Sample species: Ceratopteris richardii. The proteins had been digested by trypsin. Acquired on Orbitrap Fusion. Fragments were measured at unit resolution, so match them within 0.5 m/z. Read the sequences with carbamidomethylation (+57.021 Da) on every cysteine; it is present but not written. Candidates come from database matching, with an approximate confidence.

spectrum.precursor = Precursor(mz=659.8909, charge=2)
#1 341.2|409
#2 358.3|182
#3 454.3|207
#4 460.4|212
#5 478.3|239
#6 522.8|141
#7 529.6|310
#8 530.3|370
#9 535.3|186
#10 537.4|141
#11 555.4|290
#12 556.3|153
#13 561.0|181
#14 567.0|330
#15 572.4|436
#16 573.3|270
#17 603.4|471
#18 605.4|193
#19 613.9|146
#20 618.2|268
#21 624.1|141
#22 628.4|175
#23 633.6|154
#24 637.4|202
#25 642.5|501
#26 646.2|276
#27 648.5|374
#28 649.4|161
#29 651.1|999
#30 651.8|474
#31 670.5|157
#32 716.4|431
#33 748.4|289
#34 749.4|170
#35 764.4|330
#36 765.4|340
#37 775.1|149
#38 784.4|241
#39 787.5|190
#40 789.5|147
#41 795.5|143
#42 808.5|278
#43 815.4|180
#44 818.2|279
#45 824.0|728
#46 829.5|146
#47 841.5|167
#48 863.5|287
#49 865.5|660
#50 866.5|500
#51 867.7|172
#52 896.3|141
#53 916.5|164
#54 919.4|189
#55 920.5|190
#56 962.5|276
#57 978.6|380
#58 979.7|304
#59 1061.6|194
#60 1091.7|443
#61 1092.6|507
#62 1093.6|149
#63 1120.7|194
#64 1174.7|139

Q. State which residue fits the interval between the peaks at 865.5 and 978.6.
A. The separation is 113.1, consistent with leucine or isoleucine (L/I) at residue mass 113.1.

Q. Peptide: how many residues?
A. It has 13 residues.

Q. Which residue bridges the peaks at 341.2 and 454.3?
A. The two peaks differ by 113.1; this matches leucine or isoleucine (L/I), residue mass 113.1.

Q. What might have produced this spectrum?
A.
  NILITGATGFLAK (confident)

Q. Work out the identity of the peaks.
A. 341.2 = b3, 454.3 = b4, 460.4 = y4-H2O, 478.3 = y4, 535.3 = y5, 537.4 = b5-H2O, 555.4 = b5, 651.1 = parent-H2O++, 764.4 = y8, 784.4 = b8, 841.5 = b9, 865.5 = y9, 978.6 = y10, 979.7 = y10 isotope, 1091.7 = y11

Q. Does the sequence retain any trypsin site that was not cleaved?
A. There are none.

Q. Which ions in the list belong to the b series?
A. b3, b4, b5, b8 and b9.